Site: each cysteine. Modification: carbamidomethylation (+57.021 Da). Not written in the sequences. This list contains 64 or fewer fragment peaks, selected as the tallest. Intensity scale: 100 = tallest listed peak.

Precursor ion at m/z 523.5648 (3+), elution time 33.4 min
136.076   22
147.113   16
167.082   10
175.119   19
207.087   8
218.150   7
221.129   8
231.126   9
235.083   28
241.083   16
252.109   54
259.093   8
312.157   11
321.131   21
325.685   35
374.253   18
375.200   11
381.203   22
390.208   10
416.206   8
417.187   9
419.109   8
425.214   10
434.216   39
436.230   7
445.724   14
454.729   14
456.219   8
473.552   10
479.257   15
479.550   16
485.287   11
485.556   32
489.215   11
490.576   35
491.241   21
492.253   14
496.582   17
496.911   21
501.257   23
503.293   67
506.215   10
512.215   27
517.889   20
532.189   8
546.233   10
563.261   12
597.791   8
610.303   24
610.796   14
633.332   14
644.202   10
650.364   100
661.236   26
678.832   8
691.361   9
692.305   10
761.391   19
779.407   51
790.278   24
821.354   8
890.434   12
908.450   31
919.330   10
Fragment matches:
- 147.113: y1
- 218.150: y2
- 374.253: y3
- 503.293: y4
- 650.364: y5
- 325.685: y5 2+
- 779.407: y6
- 390.208: y6 2+
- 908.450: y7
- 454.729: y7 2+
- 252.109: b2
- 419.109: b3
- 532.189: b4
- 661.236: b5
- 790.278: b6
- 919.330: b7
- 485.287: y4-H2O
- 633.332: y5-NH3
- 761.391: y6-H2O
- 381.203: y6-H2O 2+
- 890.434: y7-H2O
- 445.724: y7-H2O 2+
- 610.303: y10-H3PO4 2+
- 678.832: y11-H3PO4 2+
- 235.083: b2-NH3
- 321.131: b3-H3PO4
- 434.216: b4-H3PO4
- 563.261: b5-H3PO4
- 644.202: b5-NH3
- 692.305: b6-H3PO4
- 821.354: b7-H3PO4
- 517.889: precursor-NH3 3+
- 241.083: EE-H2O internal
- 259.093: EE internal
Interpretation: NHS(ph)LEEEFERAK 99%
Calculated mass: 1567.6668 Da | Precursor mass error: +3.7 ppm | Share of listed intensity explained: 64% | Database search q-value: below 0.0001 | Protein match: PEX5-related protein (Pex5l, Q8C437) | Observed mass: 1567.673 Da | Order taken from the database: N1-H2

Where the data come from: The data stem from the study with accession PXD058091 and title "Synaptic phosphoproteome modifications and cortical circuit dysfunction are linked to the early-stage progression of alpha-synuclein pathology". Species of origin: Mus musculus. Conditions of this sample: strain: C57; material: sensorimotor cortex homogenate; treatment: monomeric alpha-synuclein (control); time: 3 months post-injection; extract: phosphopeptide enrichment (PolyMAC). Digestion: trypsin. The fragmentation method was HCD, and the measurements were made on Orbitrap Fusion Lumos.